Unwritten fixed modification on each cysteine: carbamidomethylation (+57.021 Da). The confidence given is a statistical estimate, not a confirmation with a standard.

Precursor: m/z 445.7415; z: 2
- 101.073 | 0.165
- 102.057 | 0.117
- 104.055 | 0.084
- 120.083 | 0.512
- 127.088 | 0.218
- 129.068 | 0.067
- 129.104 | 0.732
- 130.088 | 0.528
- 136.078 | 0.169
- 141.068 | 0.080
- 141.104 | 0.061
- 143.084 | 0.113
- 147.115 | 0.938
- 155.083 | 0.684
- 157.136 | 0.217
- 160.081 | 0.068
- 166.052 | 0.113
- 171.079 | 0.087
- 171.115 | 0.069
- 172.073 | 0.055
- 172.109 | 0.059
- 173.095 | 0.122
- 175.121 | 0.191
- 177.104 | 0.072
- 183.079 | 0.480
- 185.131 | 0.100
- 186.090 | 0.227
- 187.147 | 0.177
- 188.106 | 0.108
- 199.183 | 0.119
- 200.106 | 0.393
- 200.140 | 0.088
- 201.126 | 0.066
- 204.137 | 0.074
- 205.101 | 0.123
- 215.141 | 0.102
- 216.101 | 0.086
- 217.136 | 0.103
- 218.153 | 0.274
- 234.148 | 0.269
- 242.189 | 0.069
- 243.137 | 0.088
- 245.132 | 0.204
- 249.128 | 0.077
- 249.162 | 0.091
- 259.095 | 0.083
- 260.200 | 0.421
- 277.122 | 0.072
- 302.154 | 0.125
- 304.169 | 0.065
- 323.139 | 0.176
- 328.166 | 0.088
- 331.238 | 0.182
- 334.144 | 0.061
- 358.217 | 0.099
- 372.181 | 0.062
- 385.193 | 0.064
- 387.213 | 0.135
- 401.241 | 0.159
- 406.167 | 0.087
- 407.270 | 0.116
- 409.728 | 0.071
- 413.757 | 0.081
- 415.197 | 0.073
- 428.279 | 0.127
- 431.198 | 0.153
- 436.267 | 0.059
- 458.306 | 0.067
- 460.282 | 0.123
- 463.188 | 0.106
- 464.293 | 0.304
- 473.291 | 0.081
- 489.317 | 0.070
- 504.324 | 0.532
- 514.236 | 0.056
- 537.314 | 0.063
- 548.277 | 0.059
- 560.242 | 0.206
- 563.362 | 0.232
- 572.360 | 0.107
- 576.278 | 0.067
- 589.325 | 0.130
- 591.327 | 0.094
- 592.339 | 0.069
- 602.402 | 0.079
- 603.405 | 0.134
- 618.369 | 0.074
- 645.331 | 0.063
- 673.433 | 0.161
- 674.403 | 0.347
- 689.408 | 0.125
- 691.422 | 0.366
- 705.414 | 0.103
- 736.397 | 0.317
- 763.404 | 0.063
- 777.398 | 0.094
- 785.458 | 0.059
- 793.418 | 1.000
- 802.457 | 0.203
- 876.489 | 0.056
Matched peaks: 147.115 -> y1+; 218.153 -> y2+; 331.238 -> y3+; 460.282 -> y4+; 589.325 -> y5+; 736.397 -> y6+; 793.418 -> y7+; 155.083 -> b2+; 302.154 -> b3+; 431.198 -> b4+; 560.242 -> b5+; 129.104 -> y1-H2O+; 130.088 -> y1-NH3+; 201.126 -> y2-NH3+; 127.088 -> a2+; 334.144 -> internal GFE; 372.181 -> internal EEL; 406.167 -> internal FEE; 463.188 -> internal GFEE; 102.057 -> imm. E; 120.083 -> imm. F
Sequence: PGFEELAK - 0.99
Mods: none; Elemental formula: C41H63N9O13; Calculated monoisotopic mass: 889.4545 Da; Intensity explained: 39%; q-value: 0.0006; Order not fixed by the main ion series: none

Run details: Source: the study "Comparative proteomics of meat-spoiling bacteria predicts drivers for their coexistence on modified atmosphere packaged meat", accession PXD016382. The sample: material: bacterial cells; medium: meat simulation medium; time: exponential growth phase. Digested with trypsin. These are HCD spectra acquired on Q Exactive HF-X.